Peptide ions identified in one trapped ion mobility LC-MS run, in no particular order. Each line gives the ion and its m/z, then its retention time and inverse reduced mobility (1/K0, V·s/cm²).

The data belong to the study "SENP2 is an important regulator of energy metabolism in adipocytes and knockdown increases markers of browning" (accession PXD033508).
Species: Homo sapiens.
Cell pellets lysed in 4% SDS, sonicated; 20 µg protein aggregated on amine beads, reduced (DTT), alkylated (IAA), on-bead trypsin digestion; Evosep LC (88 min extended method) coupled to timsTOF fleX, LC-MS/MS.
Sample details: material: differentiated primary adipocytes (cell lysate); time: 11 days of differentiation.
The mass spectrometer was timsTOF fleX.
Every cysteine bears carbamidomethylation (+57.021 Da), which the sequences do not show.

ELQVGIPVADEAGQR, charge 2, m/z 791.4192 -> 1/K0 1.011, RT 33.9 min
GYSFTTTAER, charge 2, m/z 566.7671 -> 1/K0 0.868, RT 16.1 min
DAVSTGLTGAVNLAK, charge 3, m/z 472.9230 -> 1/K0 0.792, RT 38.3 min
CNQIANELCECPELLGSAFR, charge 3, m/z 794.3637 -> 1/K0 0.985, RT 60.0 min
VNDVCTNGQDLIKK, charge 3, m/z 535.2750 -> 1/K0 0.787, RT 11.1 min
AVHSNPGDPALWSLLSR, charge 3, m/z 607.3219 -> 1/K0 0.797, RT 55.1 min
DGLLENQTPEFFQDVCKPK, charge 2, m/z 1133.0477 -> 1/K0 1.242, RT 50.1 min
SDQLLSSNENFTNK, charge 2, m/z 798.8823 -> 1/K0 1.003, RT 23.7 min
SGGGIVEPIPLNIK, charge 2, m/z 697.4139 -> 1/K0 0.969, RT 46.2 min
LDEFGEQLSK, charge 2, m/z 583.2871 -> 1/K0 0.880, RT 24.1 min
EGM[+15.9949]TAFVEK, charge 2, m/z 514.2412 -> 1/K0 0.796, RT 6.7 min
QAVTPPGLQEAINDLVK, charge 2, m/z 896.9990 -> 1/K0 1.088, RT 70.4 min
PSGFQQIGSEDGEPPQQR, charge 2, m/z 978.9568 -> 1/K0 1.081, RT 18.8 min
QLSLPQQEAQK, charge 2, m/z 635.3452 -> 1/K0 0.896, RT 13.2 min
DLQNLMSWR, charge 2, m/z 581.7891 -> 1/K0 0.883, RT 55.2 min
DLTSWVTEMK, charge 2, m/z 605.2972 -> 1/K0 0.881, RT 57.7 min
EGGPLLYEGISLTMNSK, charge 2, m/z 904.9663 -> 1/K0 1.103, RT 59.7 min
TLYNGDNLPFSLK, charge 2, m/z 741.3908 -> 1/K0 0.985, RT 51.3 min
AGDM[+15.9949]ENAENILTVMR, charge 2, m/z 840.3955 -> 1/K0 1.029, RT 45.5 min
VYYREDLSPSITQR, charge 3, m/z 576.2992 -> 1/K0 0.810, RT 22.2 min
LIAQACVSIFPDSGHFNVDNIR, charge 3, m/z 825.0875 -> 1/K0 0.938, RT 54.5 min
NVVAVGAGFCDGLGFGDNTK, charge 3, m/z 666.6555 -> 1/K0 0.932, RT 49.9 min
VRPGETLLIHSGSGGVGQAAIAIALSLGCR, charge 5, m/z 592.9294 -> 1/K0 0.866, RT 75.8 min
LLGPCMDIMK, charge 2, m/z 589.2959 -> 1/K0 0.863, RT 42.3 min
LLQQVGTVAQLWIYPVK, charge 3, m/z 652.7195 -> 1/K0 0.892, RT 75.2 min
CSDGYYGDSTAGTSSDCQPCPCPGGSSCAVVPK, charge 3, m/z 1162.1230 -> 1/K0 1.032, RT 22.5 min
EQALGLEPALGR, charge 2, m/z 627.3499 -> 1/K0 0.900, RT 32.2 min
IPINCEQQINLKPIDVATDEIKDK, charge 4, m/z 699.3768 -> 1/K0 0.938, RT 44.4 min
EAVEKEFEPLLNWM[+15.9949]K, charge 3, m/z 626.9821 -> 1/K0 0.796, RT 54.4 min
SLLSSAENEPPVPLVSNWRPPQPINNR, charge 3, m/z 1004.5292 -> 1/K0 0.992, RT 58.4 min
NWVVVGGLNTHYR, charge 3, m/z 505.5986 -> 1/K0 0.831, RT 35.9 min
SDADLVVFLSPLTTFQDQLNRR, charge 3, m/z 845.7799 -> 1/K0 0.934, RT 79.8 min
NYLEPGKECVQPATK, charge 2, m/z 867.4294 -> 1/K0 1.062, RT 10.6 min
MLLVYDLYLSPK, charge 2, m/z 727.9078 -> 1/K0 1.027, RT 70.4 min
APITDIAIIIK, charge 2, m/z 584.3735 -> 1/K0 0.880, RT 54.6 min
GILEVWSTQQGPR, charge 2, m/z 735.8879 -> 1/K0 0.976, RT 46.1 min
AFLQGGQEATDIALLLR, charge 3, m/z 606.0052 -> 1/K0 0.853, RT 74.6 min
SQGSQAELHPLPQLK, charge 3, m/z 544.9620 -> 1/K0 0.788, RT 22.9 min
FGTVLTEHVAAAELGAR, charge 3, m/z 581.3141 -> 1/K0 0.867, RT 39.3 min
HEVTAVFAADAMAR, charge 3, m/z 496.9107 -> 1/K0 0.820, RT 29.4 min
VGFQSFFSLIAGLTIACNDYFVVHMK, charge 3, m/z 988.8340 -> 1/K0 1.126, RT 81.3 min
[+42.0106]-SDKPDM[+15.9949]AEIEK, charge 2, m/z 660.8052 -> 1/K0 0.903, RT 6.0 min
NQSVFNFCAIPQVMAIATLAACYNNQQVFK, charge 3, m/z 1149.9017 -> 1/K0 1.310, RT 80.7 min
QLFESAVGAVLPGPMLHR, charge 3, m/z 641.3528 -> 1/K0 0.921, RT 57.9 min
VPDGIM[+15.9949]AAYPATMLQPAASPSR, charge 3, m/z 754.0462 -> 1/K0 0.981, RT 44.5 min
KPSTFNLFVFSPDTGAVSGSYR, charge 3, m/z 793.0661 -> 1/K0 0.896, RT 60.9 min
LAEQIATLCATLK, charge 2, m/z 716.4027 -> 1/K0 1.010, RT 44.6 min
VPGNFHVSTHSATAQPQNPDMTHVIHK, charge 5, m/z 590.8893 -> 1/K0 0.872, RT 16.9 min
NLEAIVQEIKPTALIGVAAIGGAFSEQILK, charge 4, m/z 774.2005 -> 1/K0 1.053, RT 80.5 min
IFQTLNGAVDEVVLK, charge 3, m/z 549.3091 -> 1/K0 0.811, RT 54.3 min
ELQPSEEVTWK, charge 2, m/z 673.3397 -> 1/K0 0.910, RT 26.4 min
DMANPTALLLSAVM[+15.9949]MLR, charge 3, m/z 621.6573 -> 1/K0 0.932, RT 81.3 min
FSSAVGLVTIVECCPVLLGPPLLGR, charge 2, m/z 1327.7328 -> 1/K0 1.368, RT 80.2 min
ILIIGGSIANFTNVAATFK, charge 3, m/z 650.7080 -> 1/K0 0.901, RT 78.9 min
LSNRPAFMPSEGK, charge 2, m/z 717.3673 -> 1/K0 0.965, RT 15.4 min
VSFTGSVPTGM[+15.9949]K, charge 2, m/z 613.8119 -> 1/K0 0.882, RT 17.7 min
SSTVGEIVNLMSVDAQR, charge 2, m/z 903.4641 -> 1/K0 1.078, RT 64.2 min
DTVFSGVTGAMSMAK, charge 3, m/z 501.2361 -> 1/K0 0.811, RT 49.0 min
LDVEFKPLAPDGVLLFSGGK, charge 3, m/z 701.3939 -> 1/K0 0.836, RT 68.6 min
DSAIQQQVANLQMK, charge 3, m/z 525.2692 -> 1/K0 0.780, RT 37.2 min
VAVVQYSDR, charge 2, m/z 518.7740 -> 1/K0 0.824, RT 8.3 min
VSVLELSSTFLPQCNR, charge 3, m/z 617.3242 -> 1/K0 0.844, RT 68.0 min
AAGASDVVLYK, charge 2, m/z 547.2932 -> 1/K0 0.836, RT 17.8 min
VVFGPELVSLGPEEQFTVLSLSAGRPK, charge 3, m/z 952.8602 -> 1/K0 1.190, RT 78.6 min
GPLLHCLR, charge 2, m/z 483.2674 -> 1/K0 0.823, RT 13.7 min